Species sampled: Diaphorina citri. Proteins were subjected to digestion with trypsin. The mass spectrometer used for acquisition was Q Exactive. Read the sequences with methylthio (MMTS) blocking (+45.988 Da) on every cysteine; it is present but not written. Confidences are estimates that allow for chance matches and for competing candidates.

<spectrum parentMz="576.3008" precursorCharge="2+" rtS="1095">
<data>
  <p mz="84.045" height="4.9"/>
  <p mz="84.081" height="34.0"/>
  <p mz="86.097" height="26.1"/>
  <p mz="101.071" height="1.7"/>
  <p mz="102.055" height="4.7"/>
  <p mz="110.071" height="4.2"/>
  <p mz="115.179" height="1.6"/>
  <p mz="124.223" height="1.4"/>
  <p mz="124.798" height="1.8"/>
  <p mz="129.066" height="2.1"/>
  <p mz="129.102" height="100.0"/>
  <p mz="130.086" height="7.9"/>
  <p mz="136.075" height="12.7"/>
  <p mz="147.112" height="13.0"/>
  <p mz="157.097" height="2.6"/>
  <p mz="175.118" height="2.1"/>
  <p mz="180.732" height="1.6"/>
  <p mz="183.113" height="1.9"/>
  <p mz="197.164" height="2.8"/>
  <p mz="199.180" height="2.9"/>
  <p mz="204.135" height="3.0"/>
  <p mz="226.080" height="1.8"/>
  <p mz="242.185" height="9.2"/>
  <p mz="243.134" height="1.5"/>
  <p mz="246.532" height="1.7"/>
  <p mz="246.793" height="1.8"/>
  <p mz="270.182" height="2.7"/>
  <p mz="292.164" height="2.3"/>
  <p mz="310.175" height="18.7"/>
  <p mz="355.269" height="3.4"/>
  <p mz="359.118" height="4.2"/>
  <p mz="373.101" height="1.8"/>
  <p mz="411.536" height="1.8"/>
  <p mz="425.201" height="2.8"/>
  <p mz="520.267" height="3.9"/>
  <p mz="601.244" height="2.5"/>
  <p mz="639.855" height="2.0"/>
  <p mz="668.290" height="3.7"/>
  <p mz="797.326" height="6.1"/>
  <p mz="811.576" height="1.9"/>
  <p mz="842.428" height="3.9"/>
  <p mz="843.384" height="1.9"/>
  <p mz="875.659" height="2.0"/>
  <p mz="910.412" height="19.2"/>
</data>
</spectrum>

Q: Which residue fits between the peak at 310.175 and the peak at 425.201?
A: Observed difference: 115.026. Matching residue: aspartate (D). Residue mass: 115.027.

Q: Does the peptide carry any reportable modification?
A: Nope.

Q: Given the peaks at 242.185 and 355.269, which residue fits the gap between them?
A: Observed 113.084, residue mass 113.084, matched to leucine or isoleucine (L/I).

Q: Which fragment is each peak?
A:
mz,ion
129.10,y1-H2O
84.08,Imm-K-NH3
86.10,Imm-L/I
910.41,y7
310.18,y2
147.11,y1
136.08,Imm-Y
242.19,b2
130.09,y1-NH3
797.33,y6
84.05,Imm-E-H2O
102.06,Imm-E
359.12,int NED
842.43,b7
668.29,y5
355.27,b3
425.20,y3
292.16,y2-H2O

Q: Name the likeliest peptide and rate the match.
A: {"LKLENEDYK": "99%"}

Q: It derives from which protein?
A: LOW QUALITY PROTEIN: twitchin-like (LOC103512392, A0A3Q0IZK0), residues 3264 to 3272.

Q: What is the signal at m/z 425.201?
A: The peak at m/z 425.201 belongs to y3, i.e. the last 3 residues (DYK), charge 1+.

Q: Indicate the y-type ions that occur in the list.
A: y1, y2, y3, y5, y6 and y7.